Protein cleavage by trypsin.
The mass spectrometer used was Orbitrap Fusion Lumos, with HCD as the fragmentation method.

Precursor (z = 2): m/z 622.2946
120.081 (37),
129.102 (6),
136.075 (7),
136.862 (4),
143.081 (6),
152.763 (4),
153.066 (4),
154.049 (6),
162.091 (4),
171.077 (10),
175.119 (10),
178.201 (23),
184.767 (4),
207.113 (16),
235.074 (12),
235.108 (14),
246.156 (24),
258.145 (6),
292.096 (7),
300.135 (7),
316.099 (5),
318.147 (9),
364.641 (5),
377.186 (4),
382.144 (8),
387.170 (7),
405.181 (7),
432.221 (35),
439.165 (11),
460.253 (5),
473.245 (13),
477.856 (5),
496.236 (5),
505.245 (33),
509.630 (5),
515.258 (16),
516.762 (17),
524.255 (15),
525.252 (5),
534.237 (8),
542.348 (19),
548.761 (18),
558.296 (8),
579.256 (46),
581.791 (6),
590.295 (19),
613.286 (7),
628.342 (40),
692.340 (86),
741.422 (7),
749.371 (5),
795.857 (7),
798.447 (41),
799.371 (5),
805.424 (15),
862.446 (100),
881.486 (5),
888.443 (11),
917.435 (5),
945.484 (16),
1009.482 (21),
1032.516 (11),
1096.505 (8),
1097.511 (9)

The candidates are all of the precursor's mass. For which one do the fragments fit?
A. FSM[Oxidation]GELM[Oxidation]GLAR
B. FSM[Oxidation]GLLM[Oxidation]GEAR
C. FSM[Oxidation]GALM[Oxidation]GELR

FSM[Oxidation]GLLM[Oxidation]GEAR, listed as B. Count the b and y ions that match: 11 for A, 14 for B and 10 for C.

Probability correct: 99%
Fragment assignments: imm. F (120.081), y1 (175.119), a2 (207.113), int. SM[Oxidation] (235.074), b2 (235.108), y2 (246.156), int. SM[Oxidation]G (292.096), b3-CH4SO (318.147), b3 (382.144), int. SM[Oxidation]GL (405.181), y4 (432.221), b4 (439.165), y9-CH4SO 2+ (473.245), y9-H2O 2+ (496.236), y9 2+ (505.245), y5-CH4SO (515.258), y10-CH4SO 2+ (516.762), b5-H2O (534.237), y10 2+ (548.761), y5 (579.256), precursor-CH4SO 2+ (590.295), precursor-H2O 2+ (613.286), y6-CH4SO (628.342), y6 (692.340), y7-CH4SO (741.422), y8-CH4SO (798.447), y7 (805.424), y8 (862.446), y9-CH4SO (945.484), y9 (1009.482), y10-CH4SO (1032.516), y10 (1096.505), y10 M+1 (1097.511)